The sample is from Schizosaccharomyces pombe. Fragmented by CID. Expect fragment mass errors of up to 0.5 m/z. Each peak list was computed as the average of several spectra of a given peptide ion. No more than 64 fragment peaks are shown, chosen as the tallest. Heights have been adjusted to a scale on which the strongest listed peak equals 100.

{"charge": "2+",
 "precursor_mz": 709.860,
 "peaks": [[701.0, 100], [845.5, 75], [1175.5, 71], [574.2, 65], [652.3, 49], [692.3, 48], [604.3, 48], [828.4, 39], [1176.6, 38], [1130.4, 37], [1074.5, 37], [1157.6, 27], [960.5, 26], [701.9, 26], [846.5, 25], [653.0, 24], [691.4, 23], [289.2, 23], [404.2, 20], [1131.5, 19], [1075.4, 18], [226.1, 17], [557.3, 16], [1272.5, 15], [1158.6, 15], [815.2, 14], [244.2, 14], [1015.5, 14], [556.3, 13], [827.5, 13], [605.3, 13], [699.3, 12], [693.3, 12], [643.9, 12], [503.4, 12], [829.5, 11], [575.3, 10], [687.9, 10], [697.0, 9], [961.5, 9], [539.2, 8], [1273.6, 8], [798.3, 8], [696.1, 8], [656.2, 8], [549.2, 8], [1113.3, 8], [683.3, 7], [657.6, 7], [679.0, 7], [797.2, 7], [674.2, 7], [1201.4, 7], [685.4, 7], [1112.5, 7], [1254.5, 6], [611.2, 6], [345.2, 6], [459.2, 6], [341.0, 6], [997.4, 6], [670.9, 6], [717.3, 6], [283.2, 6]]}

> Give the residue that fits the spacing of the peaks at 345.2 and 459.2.
Peak-to-peak difference 114.0; matches asparagine (N), residue mass 114.0.

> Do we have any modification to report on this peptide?
No, there is none to report.

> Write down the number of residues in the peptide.
Peptide length = 13 residues.

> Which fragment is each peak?
226.1 is b2-H2O, 244.2 is b2, 289.2 is y3, 345.2 is b3, 404.2 is y4, 459.2 is b4, 503.4 is y5, 556.3 is b5-H2O, 557.3 is b5-NH3, 574.2 is b5, 575.3 is b5 iso1, 604.3 is y6, 605.3 is y6 iso1, 652.3 is y12(2+), 674.2 is a6, 685.4 is b6-NH3, 699.3 is y7-H2O, 701.0 is parent-H2O(2+), 717.3 is y7, 797.2 is b7-H2O, 798.3 is b7-NH3, 815.2 is b7, 827.5 is y8-H2O, 845.5 is y8, 846.5 is y8 iso1, 960.5 is y9, 961.5 is y9 iso1, 997.4 is b9-H2O, 1015.5 is b9, 1074.5 is y10, 1075.4 is y10 iso1, 1112.5 is b10-H2O, 1113.3 is b10-NH3, 1130.4 is b10, 1131.5 is b10 iso1, 1157.6 is y11-H2O, 1158.6 is y11-H2O iso1, 1175.5 is y11, 1176.6 is y11 iso1, 1201.4 is b11, 1254.5 is b12-H2O, 1272.5 is b12, 1273.6 is b12 iso1

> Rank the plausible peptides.
1. DKTNDQITVDAAK (0.99)

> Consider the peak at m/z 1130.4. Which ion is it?
The identity of the m/z 1130.4 peak is b10: the first 10 residues (DKTNDQITVD), charge 1+.